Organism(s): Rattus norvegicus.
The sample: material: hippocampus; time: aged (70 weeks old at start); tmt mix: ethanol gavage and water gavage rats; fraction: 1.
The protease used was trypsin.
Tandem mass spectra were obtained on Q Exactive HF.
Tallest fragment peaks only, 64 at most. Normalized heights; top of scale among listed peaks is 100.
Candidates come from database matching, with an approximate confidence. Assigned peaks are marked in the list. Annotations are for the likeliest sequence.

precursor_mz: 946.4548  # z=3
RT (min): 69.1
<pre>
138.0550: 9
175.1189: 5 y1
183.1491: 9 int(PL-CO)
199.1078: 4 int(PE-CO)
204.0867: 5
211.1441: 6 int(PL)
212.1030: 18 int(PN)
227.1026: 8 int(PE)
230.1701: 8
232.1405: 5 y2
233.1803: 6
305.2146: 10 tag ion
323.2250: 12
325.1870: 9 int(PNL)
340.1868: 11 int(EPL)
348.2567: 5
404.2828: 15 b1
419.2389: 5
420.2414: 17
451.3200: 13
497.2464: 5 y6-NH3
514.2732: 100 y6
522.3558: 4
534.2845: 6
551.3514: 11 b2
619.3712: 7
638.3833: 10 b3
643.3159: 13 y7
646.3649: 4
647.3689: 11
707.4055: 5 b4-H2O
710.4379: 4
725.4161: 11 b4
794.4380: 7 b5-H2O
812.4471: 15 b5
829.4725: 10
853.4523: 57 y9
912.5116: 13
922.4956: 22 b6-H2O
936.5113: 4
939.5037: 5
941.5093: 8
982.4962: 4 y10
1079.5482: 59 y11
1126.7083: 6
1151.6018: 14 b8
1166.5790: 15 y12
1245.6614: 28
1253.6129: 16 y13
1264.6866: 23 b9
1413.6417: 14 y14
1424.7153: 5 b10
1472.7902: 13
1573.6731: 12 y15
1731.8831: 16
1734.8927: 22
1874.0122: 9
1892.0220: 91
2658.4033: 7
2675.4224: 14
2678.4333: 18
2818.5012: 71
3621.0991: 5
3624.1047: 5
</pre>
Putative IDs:
#1 [+304.2071]-VFSSSQPNLC[+57.0215]C[+57.0215]SSPEPLEPGGAGR, probability 99%
Modified residues: a TMTpro tag on the N-terminus, carbamidomethylation on C10 and carbamidomethylation on C11
Theoretical neutral mass: 2836.3445 Da
Error: -0.7 ppm
Backbone bonds with an ion: 17 of 23
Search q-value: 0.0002
From protein: Multiple C2 and transmembrane domain-containing protein 1 (Mctp1, D4ABL6)
Protein positions: 86-109
Protein's organism: Rattus norvegicus
Observed mass: 2836.343 Da
Order not shown by the fragments: Q6-N8, P16-L17, P19-A22